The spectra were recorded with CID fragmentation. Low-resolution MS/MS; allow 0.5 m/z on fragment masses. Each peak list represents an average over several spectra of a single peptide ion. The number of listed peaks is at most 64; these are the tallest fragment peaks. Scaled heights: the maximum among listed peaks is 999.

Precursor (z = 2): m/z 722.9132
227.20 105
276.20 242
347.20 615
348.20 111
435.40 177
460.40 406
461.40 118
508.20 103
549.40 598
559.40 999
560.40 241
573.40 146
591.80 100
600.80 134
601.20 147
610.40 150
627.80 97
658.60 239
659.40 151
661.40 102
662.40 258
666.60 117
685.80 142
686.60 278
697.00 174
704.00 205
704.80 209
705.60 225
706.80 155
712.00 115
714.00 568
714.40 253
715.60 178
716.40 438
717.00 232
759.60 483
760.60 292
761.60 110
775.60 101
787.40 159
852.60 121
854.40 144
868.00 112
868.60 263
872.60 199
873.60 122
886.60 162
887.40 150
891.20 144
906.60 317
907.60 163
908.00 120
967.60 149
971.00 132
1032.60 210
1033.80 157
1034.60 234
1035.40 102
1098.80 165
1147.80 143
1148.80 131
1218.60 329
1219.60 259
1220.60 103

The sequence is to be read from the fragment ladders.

Precursor neutral mass is 1443.812 Da (m/z 722.9132, charge state 2+).

y series, C-terminal end first, starting from the mass of water plus a proton (19.018):
y2 276.20: +257.18 = a gap, perhaps A + W, or E + K/Q, or R + T
y3 347.20: +71.00 = A
y4 460.40: +113.20 = L/I
y5 559.40: +99.00 = V
y6 658.60: +99.20 = V
y7 759.60: +101.00 = T
y8 872.60: +113.00 = L/I
y 1032.60: +160.00 = a gap, perhaps C + G
y 1147.80: +115.20 = D
y 1218.60: +70.80 = A
MH+ - last y ion: 226.22 = a gap, perhaps E + P, or L/I + L/I

Starting from a proton (1.007), the b series reads from the N-terminus:
b2 227.20: +226.19 = a gap, perhaps E + P, or L/I + L/I
b 573.40: +346.20 = an open gap
b 787.40: +214.00 = a gap, perhaps D + V, or L/I + T
b 886.60: +99.20 = V
b 1098.80: +212.20 = a gap, perhaps D + P, or L/I + V
Subtract the last b ion from the whole peptide (MH+, less water): 328.01 = an open gap

From these steps alone: {226.19}AD{160.00}LTVVLA{257.18}. I and L are not distinguished.

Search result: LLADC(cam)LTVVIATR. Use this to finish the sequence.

226.19: LL, 226.168 by calculation
160.00: C(cam), 160.031 by calculation
257.18: TR, 257.149 by calculation
Total: 1443.812 Da calculated, 1443.812 Da from the precursor.

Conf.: 0.99
Peak assignments: 227.20 b2, 276.20 y2, 347.20 y3, 460.40 y4, 461.40 y4 iso1, 559.40 y5, 560.40 y5 iso1, 573.40 b5, 658.60 y6, 666.60 y12²⁺, 714.00 prec-H2O²⁺, 759.60 y7, 760.60 y7 iso1, 787.40 b7, 868.60 b8-H2O, 872.60 y8, 873.60 y8 iso1, 886.60 b8, 967.60 b9-H2O, 1032.60 y9, 1098.80 b10, 1147.80 y10, 1148.80 y10 iso1, 1218.60 y11, 1219.60 y11 iso1